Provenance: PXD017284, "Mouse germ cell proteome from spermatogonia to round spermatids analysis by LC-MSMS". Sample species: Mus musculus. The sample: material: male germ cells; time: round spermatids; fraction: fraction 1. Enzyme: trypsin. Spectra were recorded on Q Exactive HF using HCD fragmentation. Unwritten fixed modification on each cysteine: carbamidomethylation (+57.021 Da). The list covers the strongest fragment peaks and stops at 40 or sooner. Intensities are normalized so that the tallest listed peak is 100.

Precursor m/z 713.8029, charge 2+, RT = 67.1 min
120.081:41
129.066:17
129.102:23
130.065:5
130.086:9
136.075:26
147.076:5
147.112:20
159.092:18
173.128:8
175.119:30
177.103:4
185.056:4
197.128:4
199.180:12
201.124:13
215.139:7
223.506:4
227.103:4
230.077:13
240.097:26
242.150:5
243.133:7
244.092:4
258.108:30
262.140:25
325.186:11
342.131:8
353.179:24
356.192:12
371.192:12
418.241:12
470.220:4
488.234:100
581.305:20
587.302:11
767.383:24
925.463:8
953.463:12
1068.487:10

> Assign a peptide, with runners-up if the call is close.
DNEDWWYGSVR (prob. 99%)

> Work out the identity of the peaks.
y1 (175.119) | immonium Y (136.075) | y6 (767.383) | y5 (581.305) | immonium W (159.092) | b2 (230.077) | y4 (418.241) | y7 (953.463) | y8 (1068.487)

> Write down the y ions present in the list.
y1, y4, y5, y6, y7 and y8.

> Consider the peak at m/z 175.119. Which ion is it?
The signal at m/z 175.119 is annotated y1: the last residue (R), charge 1+.

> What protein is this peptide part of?
Jouberin (Ahi1, Q8K3E5), residues 935 to 945.

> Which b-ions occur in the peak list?
b2.